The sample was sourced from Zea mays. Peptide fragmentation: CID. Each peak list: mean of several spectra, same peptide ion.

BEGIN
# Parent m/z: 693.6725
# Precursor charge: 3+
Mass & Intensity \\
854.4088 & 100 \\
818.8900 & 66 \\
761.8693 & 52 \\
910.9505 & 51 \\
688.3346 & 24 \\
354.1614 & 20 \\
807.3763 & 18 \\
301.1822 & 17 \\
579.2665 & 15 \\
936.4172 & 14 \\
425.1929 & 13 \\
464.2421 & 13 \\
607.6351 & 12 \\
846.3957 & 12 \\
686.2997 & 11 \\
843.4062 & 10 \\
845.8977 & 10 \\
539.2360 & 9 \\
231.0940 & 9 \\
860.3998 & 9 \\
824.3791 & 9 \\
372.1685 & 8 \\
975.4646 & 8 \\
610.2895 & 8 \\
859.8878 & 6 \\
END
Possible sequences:
1. EEIANFRPSVEDLDYPGK	0.99
Modifications: none
Calculated monoisotopic mass: 2077.9956 Da
Order not fixed by the main ion series: P8-V10, D12-L13, P16-K18
Fragment assignments: 301.1822 y3, 464.2421 y4, 579.2665 y5, 807.3763 y7, 936.4172 y8, 610.2895 y11^2+, 688.3346 y12^2+, 761.8693 y13^2+, 818.8900 y14^2+, 854.4088 y15^2+, 910.9505 y16^2+, 607.6351 y16^3+, 975.4646 y17^2+, 372.1685 b3, 845.8977 y15-NH3^2+, 354.1614 b3-H2O, 425.1929 b4-H2O, 539.2360 b5-H2O, 686.2997 b6-H2O, 231.0940 a2, 846.3957 y15-NH3^2+ M+1